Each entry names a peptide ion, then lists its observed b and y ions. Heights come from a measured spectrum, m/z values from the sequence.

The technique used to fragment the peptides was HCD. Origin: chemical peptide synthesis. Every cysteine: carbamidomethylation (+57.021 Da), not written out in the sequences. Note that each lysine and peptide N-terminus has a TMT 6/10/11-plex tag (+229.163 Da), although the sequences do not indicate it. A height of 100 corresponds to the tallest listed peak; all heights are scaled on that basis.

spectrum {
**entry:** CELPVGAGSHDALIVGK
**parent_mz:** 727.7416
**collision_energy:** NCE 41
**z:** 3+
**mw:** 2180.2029
376.276[36%] (y1+)
390.201[14%] (b1+)
433.297[86%] (y2+)
519.243[63%] (b2+)
532.366[89%] (y3+)
619.313[7%] (b10++)
632.328[100%] (b3+)
645.450[51%] (y4+)
676.827[90%] (b11++)
712.346[23%] (b12++)
729.380[14%] (b4+)
758.534[18%] (y5+)
828.449[28%] (b5+)
885.470[24%] (b6+)
944.598[9%] (y7+)
956.507[21%] (b7+)
1013.529[14%] (b8+)
1100.561[20%] (b9+)
}

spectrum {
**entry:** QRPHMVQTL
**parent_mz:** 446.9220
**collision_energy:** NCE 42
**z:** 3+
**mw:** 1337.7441
132.102[22%] (y1+)
233.150[12%] (y2+)
257.669[3%] (b2++)
358.229[4%] (b1+)
374.724[100%] (b4++)
440.245[71%] (b5++)
489.779[31%] (b6++)
514.330[4%] (b2+)
553.808[12%] (b7++)
611.383[3%] (b3+)
748.442[8%] (b4+)
879.482[5%] (b5+)
}

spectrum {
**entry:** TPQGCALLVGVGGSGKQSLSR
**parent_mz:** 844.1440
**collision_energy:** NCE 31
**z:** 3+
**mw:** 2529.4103
175.119[7%] (y1+)
262.151[4%] (y2+)
331.218[50%] (b1+)
574.833[4%] (y9++)
603.344[7%] (y10++)
652.878[4%] (y11++)
681.389[14%] (y12++)
730.923[11%] (y13++)
787.465[11%] (y14++)
957.503[21%] (b7+)
959.541[4%] (y17++)
988.051[11%] (y18++)
1070.587[14%] (b8+)
1091.637[4%] (y8+)
1100.607[100%] (y20++)
1135.141[7%] (b19++)
1148.658[4%] (y9+)
1169.655[7%] (b9+)
1178.657[14%] (b20++)
1205.680[21%] (y10+)
1226.677[4%] (b10+)
1304.748[4%] (y11+)
1361.770[25%] (y12+)
1460.838[11%] (y13+)
1573.922[4%] (y14+)
}

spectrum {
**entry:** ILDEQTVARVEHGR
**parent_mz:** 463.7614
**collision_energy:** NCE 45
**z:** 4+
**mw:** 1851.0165
175.119[30%] (y1+)
185.103[2%] (y3++)
232.140[15%] (y2+)
343.254[90%] (b1+)
369.199[33%] (y3+)
377.209[3%] (y6++)
412.728[21%] (y7++)
456.338[38%] (b2+)
462.262[17%] (y8++)
498.242[14%] (y4+)
512.786[17%] (y9++)
571.365[100%] (b3+)
576.815[2%] (y10++)
597.310[20%] (y5+)
700.408[12%] (b4+)
824.449[1%] (y7+)
828.466[2%] (b5+)
}